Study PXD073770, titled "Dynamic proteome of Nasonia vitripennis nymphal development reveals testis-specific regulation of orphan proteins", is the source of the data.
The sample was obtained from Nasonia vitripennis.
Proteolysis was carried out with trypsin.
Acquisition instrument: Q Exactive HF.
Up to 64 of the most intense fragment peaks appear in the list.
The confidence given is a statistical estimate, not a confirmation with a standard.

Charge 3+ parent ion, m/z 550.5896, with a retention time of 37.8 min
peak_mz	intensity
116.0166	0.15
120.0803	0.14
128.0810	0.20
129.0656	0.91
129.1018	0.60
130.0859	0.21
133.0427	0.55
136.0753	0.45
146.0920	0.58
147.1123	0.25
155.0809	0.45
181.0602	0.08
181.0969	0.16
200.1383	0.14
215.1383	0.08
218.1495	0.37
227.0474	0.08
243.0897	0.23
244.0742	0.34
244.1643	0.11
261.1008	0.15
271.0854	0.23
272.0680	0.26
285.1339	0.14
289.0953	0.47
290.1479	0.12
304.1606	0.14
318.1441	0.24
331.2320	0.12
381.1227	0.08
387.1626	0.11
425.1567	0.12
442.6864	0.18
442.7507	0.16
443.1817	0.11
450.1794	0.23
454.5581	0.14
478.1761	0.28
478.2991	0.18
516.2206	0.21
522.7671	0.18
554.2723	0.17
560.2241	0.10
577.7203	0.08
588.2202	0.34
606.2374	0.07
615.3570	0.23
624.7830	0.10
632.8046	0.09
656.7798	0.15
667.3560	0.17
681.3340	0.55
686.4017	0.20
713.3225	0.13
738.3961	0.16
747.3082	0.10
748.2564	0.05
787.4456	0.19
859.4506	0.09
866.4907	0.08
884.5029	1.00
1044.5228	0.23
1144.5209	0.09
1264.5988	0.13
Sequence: QC(cam)PGYC(cam)PTAHFIAK [0.99]
PTMs: carbamidomethylation on C2 and carbamidomethylation on C6
Backbone bonds with an ion: 11 of 13
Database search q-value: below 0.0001
Residues the ladder does not order: Q1-C2, G4-Y5
Interpreted peaks:
* 147.1123 = y1
* 218.1495 = y2
* 331.2320 = y3
* 478.2991 = y4
* 615.3570 = y5
* 686.4017 = y6
* 787.4456 = y7
* 884.5029 = y8
* 442.7507 = y8(2+)
* 1044.5228 = y9
* 522.7671 = y9(2+)
* 1264.5988 = y11
* 632.8046 = y11(2+)
* 681.3340 = y12(2+)
* 454.5581 = y12(3+)
* 289.0953 = b2
* 606.2374 = b5
* 129.1018 = y1-H2O
* 130.0859 = y1-NH3
* 200.1383 = y2-H2O
* 866.4907 = y8-H2O
* 271.0854 = b2-H2O
* 272.0680 = b2-NH3
* 425.1567 = b4-H2O
* 588.2202 = b5-H2O
* 748.2564 = b6-H2O
* 577.7203 = b10-H2O(2+)
* 261.1008 = a2
* 155.0809 = PG internal
* 285.1339 = HF internal
* 318.1441 = PGY internal
* 381.1227 = GYC(cam) internal
* 478.1761 = C(cam)PGY internal
* 554.2723 = PTAHF internal
* 667.3560 = PTAHFI internal
* 120.0803 = immonium F
* 133.0427 = immonium C(cam)
* 136.0753 = immonium Y